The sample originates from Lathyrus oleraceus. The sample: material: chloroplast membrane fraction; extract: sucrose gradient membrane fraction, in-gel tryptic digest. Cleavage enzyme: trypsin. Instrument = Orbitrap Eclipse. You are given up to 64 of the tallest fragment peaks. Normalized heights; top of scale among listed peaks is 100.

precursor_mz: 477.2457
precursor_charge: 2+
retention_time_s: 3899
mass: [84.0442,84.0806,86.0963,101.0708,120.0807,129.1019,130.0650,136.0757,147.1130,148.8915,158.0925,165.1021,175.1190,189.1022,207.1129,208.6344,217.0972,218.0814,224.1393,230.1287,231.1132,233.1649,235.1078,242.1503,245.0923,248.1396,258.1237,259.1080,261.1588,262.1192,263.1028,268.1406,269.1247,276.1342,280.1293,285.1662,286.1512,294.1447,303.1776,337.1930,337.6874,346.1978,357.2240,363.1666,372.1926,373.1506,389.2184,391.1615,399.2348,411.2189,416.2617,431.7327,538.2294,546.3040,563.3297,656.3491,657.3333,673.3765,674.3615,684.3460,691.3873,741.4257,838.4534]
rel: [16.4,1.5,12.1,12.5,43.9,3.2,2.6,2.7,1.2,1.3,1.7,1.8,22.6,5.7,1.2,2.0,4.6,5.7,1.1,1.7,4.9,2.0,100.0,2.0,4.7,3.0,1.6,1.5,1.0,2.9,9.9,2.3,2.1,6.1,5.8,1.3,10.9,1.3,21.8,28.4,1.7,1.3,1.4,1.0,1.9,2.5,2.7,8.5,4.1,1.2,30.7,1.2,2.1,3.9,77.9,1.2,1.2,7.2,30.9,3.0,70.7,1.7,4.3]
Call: N[+0.9840]FQFIQR 99%
Elemental formula: C44H64N12O12; Protein: Uncharacterized protein (KIW84_076220, A0A9D4VXI3); Protein positions: 71-77; Species: Pisum sativum; Precursor neutral mass: 952.477 Da
Assigned peaks:
ion	m/z
y1	175.1190
y2	303.1776
y3	416.2617
y4	563.3297
y5	691.3873
y5++	346.1978
y6	838.4534
b2	263.1028
b3	391.1615
b4	538.2294
y1-NH3	158.0925
y2-H2O	285.1662
y2-NH3	286.1512
y3-NH3	399.2348
y4-NH3	546.3040
y5-NH3	674.3615
y5-NH3++	337.6874
y6-NH3++	411.2189
b2-H2O	245.0923
b3-H2O	373.1506
a2	235.1078
a3	363.1666
internal FI-CO	233.1649
internal IQ	242.1503
internal FQ-CO	248.1396
internal FI	261.1588
internal FQ	276.1342
internal QFI	389.2184
immonium Q-NH3	84.0442
immonium L/I	86.0963
immonium Q	101.0708
immonium F	120.0807